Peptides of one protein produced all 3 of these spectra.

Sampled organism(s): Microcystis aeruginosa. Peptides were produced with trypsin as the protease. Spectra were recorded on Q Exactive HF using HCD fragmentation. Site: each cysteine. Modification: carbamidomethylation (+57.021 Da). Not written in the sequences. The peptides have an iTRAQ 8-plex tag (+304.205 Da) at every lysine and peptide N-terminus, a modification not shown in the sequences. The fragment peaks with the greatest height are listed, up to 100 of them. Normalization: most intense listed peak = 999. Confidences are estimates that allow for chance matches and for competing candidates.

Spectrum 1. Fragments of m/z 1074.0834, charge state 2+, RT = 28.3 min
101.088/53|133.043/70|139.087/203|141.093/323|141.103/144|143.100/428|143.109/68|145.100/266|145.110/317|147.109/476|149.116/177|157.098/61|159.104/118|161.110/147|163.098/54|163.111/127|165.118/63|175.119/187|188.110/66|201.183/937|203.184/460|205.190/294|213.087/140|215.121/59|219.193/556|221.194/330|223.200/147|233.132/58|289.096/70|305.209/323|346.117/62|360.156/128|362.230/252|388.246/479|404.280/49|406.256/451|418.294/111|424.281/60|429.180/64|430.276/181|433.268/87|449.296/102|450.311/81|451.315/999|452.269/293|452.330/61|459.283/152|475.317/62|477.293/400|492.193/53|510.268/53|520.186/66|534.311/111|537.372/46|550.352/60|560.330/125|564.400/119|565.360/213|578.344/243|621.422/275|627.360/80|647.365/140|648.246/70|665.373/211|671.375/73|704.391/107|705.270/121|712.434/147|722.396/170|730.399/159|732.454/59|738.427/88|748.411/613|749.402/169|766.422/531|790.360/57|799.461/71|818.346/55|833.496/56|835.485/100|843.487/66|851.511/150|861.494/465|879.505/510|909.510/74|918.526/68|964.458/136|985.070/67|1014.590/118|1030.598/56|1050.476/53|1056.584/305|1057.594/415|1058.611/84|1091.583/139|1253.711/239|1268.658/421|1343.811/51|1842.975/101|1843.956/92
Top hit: TATSTIPDFCQGIK
Match probability: 99%
Identified fragments: 133.043 (Imm-C(cam)); 305.209 (tag ion); 346.117 (internal CQG); 360.156 (internal PDF); 406.256 (b1); 449.296 (a2); 451.315 (y1); 459.283 (b2-18); 477.293 (b2); 520.186 (internal PDFC); 550.352 (a3); 560.330 (b3-18); 564.400 (y2); 578.344 (b3); 621.422 (y3); 647.365 (b4-18); 648.246 (internal PDFCQ); 665.373 (b4); 732.454 (y4-17); 738.427 (a5); 748.411 (b5-18); 766.422 (b5); 851.511 (a6); 861.494 (b6-18); 879.505 (b6); 909.510 (y5); 1056.584 (y6); 1091.583 (b8); 1268.658 (y8)

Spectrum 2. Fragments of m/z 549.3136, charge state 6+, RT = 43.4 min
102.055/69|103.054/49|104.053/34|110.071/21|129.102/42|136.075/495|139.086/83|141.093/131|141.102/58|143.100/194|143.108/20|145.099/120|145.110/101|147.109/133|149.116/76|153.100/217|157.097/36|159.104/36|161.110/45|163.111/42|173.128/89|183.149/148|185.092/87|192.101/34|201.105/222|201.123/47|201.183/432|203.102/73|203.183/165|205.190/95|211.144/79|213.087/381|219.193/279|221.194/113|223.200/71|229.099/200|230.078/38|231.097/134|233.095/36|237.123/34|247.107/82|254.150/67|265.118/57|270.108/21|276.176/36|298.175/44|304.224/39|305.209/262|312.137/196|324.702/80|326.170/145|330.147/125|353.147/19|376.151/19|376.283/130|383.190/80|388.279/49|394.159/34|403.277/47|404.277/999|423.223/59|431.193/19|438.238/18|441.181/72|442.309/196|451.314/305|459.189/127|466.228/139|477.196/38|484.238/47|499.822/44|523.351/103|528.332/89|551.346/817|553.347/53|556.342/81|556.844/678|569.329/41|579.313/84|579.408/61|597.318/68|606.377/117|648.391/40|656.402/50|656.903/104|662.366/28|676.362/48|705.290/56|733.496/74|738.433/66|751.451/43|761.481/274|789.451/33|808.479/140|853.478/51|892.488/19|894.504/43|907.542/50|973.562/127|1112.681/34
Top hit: VFPLPDLGTLPMTEYTVGGDKK
Match probability: 99%
Identified fragments: 102.055 (Imm-E); 104.053 (Imm-M); 129.102 (internal VG-28); 136.075 (Imm-Y); 157.097 (internal VG); 173.128 (internal TV-28); 183.149 (internal PL-28); 185.092 (internal PD-28); 201.105 (internal PM-28); 201.123 (internal TV); 203.102 (internal TE-28); 211.144 (internal PL); 213.087 (internal PD); 229.099 (internal PM); 231.097 (internal TE); 233.095 (internal MT); 237.123 (internal YT-28); 247.107 (internal YT-18); 265.118 (internal YT); 305.209 (tag ion); 312.137 (internal PMT-18); 326.170 (internal LPD); 330.147 (internal PMT); 376.151 (internal TEY-18); 376.283 (a1); 383.190 (internal PDLG); 394.159 (internal TEY); 404.277 (b1); 423.223 (internal PLPD); 442.309 (y2^2); 451.314 (y1); 459.189 (internal PMTE); 484.238 (internal PDLGT); 499.822 (y3^2); 523.351 (a2); 528.332 (y4^2); 551.346 (b2); 556.844 (y5^2); 597.318 (internal PDLGTL); 606.377 (y6^2); 648.391 (b3); 656.903 (y7^2); 738.433 (y8^2); 761.481 (b4); 853.478 (y10^2); 973.562 (b6); 1112.681 (y5)

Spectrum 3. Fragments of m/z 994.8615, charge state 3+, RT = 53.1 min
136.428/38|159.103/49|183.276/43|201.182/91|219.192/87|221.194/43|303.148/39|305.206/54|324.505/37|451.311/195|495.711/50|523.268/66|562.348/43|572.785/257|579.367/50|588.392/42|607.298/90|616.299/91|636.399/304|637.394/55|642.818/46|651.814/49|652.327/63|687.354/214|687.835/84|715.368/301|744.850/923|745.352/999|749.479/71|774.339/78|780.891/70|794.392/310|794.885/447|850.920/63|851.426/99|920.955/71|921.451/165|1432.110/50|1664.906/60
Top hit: ESGHPGGFASAADVIASLMMLGQK
Match probability: 99%
Identified fragments: 451.311 (y1); 562.348 (y2-17); 572.785 (b9^2); 579.367 (y2); 607.298 (b10-18^2); 616.299 (b10^2); 636.399 (y3); 642.818 (b11-18^2); 651.814 (b11^2); 687.354 (b12^2); 715.368 (b4); 744.850 (b13^2); 745.352 (b13^2 iso1); 749.479 (y4); 794.392 (b14^2); 850.920 (b15^2); 851.426 (b6-18); 920.955 (b17-18^2)

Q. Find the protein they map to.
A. Transketolase, central region (MAE_41400, B0JR93).

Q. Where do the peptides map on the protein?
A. TATSTIPDFCQGIK (2-15), ESGHPGGFASAADVIASLMMLGQK (71-94), VFPLPDLGTLPMTEYTVGGDKK (366-387).

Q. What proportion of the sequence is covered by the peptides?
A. Coverage: 60 of 732 residues, 8%.